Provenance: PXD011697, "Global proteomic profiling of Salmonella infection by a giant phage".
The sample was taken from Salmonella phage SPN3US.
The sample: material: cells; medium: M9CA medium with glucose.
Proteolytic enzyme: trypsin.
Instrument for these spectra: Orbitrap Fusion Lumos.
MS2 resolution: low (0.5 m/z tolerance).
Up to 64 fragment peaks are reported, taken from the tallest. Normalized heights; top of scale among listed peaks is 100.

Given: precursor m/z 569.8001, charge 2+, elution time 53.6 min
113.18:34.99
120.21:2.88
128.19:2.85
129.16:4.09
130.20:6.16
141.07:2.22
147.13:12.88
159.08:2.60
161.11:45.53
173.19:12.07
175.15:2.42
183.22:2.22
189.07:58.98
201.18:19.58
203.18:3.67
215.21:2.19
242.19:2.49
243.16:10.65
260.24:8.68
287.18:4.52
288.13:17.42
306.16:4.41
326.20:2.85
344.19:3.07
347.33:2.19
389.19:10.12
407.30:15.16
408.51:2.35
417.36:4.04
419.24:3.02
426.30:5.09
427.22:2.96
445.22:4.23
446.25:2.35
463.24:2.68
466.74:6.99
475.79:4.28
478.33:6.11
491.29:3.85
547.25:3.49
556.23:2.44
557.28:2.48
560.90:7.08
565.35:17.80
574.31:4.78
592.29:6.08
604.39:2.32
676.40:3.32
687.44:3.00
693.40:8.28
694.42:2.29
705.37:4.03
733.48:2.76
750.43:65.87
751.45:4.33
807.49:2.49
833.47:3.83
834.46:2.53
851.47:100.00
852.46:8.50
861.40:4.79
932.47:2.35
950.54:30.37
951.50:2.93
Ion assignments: imm. F at 120.21; y1-H2O at 129.16; y1 at 147.13; a2 at 161.11; b2 at 189.07; y2-H2O at 242.19; y2-NH3 at 243.16; y2 at 260.24; b3 at 288.13; b4 at 389.19; y3 at 407.30; y8++ at 426.30; b5 at 446.25; y9++ at 475.79; y4 at 478.33; y5-H2O at 547.25; b6-H2O at 556.23; b6-NH3 at 557.28; y5 at 565.35; b6 at 574.31; y6-NH3 at 676.40; y6 at 693.40; y6 M+1 at 694.42; y7-NH3 at 733.48; y7 at 750.43; y7 M+1 at 751.45; y8-H2O at 833.47; y8 at 851.47; y8 M+1 at 852.46; b9-H2O at 861.40; y9-H2O at 932.47; y9 at 950.54; y9 M+1 at 951.50
Best match: GMVTGQSAFIK
Match confidence: 99%
PTMs: none; Bond coverage: 9 of 10; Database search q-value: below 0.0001; Order taken from the database: G1-M2